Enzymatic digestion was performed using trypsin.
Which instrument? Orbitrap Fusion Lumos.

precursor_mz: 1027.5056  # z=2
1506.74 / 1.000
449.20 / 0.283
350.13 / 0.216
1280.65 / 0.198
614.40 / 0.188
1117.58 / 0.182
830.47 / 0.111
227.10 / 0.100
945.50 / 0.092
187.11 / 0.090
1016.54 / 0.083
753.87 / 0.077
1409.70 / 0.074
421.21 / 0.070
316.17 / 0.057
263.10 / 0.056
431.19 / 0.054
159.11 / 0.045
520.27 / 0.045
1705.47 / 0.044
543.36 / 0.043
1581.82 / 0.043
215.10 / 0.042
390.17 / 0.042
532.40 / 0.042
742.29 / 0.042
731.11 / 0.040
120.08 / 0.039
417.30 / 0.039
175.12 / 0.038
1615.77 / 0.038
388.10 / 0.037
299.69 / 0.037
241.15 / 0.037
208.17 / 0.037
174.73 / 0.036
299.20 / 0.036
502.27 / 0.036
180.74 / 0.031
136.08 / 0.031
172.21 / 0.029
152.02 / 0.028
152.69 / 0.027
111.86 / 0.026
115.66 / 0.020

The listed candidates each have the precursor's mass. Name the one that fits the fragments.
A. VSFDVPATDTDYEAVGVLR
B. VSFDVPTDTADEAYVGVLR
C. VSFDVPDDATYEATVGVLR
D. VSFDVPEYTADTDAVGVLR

D (VSFDVPEYTADTDAVGVLR).

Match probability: 99%
Peak labels:
175.12  y1
543.36  y5
614.40  y6
830.47  y8
945.50  y9
1016.54  y10
1117.58  y11
1280.65  y12
1409.70  y13
1506.74  y14
753.87  y14^2
187.11  b2
449.20  b4
316.17  b3-18
431.19  b4-18
159.11  a2
421.21  a4
215.10  internal-DV
227.10  internal-PE
263.10  internal-FD
350.13  internal-SFD
390.17  internal-PEY
120.08  immonium F
136.08  immonium Y